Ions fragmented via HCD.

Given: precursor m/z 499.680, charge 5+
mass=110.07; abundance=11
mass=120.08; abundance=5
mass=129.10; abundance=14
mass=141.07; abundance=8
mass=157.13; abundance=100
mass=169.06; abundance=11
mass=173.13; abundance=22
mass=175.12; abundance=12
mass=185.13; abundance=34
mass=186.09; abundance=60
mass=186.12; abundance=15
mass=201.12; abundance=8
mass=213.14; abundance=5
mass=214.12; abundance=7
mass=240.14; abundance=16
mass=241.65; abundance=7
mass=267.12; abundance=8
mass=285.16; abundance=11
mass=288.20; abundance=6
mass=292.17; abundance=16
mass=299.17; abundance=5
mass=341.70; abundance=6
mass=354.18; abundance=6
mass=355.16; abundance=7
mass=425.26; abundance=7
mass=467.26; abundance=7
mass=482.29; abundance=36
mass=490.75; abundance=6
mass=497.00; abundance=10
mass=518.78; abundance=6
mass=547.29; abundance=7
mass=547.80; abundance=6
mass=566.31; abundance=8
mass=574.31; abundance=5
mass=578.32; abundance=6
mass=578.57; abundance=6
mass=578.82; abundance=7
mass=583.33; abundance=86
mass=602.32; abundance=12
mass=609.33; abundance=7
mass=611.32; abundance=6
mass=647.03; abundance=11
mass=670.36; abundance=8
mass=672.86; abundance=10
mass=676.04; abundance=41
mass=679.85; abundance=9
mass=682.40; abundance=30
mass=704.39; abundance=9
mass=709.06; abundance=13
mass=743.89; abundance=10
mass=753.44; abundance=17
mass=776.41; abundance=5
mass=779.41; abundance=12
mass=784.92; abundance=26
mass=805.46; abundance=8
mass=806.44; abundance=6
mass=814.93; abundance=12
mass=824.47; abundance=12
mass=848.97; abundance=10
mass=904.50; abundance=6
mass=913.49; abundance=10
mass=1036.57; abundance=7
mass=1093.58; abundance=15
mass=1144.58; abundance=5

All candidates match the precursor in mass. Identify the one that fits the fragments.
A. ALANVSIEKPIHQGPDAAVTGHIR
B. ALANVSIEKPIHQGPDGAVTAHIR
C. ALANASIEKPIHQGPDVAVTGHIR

A

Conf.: very high
Peaks accounted for: 157.13 (a2) | 583.33 (y5) | 186.09 (int(AN)) | 676.04 (y19 3+) | 482.29 (y4) | 185.13 (b2) | 682.40 (y6) | 784.92 (y15 2+) | 173.13 (int(SI-CO)) | 753.44 (y7) | 292.17 (y5 2+) | 1093.58 (y11) | 186.12 (int(NV-CO)) | 709.06 (y20 3+) | 602.32 (y12-H2O 2+) | 824.47 (y8) | 175.12 (y1) | 647.03 (y18 3+) | 110.07 (immonium H) | 285.16 (int(ANV)) | 913.49 (y17 2+) | 848.97 (y16 2+) | 679.85 (y13 2+) | 201.12 (int(SI)) | 566.31 (y16 3+) | 547.29 (y11 2+) | 355.16 (int(PDAA)) | 1036.57 (y10) | 425.26 (y3) | 609.33 (y17 3+) | 214.12 (int(NV)) | 241.65 (y4 2+) | 518.78 (y10 2+) | 341.70 (y6 2+) | 288.20 (y2) | 611.32 (y12 2+) | 299.17 (int(LAN)) | 213.14 (y3 2+) | 776.41 (y15-NH3 2+)